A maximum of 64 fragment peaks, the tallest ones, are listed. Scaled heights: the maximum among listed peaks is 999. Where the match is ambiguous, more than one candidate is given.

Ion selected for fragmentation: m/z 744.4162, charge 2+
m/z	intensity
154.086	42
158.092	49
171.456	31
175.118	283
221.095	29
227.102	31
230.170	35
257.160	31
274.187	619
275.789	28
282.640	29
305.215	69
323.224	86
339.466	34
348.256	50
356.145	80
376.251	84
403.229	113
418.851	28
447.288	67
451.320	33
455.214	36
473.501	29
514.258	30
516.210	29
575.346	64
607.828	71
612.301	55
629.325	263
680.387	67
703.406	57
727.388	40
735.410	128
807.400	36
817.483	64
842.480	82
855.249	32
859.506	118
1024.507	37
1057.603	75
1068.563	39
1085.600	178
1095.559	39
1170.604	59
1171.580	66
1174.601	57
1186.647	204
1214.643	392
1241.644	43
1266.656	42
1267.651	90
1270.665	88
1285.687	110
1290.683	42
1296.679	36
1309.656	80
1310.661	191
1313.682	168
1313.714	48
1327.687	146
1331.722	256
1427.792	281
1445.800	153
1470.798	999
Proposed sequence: (tmtpro)-AAQQRPEEVR
Conf.: confident, 99%
Elemental formula: C56[13C]7H107N19[15N]2O20; Precursor error: +0.1 ppm; Matched intensity: 49%; Bonds covered: 8 of 9; Precursor neutral mass: 1486.818 Da
Peak identities: 158.092: y1-NH3, 175.118: y1, 227.102: int PE, 257.160: y2-NH3, 274.187: y2, 305.215: whole tag, 348.256: a1, 356.145: int PEE, 376.251: b1, 403.229: y3, 447.288: b2, 455.214: int PEEV, 514.258: y4-H2O, 575.346: b3, 607.828: b8 2+, 612.301: y5-NH3, 629.325: y5, 703.406: b4, 735.410: precursor-H2O 2+, 842.480: b5-NH3, 859.506: b5, 1024.507: y8-NH3, 1057.603: a7, 1085.600: b7, 1095.559: y9-NH3, 1186.647: a8, 1214.643: b8, 1296.679: b9-NH3, 1313.714: b9

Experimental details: Derived from Mus musculus. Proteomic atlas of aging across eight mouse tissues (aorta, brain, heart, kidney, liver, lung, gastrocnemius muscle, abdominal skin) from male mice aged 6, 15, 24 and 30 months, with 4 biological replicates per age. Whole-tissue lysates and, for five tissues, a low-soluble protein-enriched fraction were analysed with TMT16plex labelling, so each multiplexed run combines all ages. Sample conditions: strain: C57BL/6J; genotype: wild type; mixed in run: ages 6, 15, 24 and 30 months. Protease used: trypsin. Note that the instrument was Orbitrap Fusion Lumos.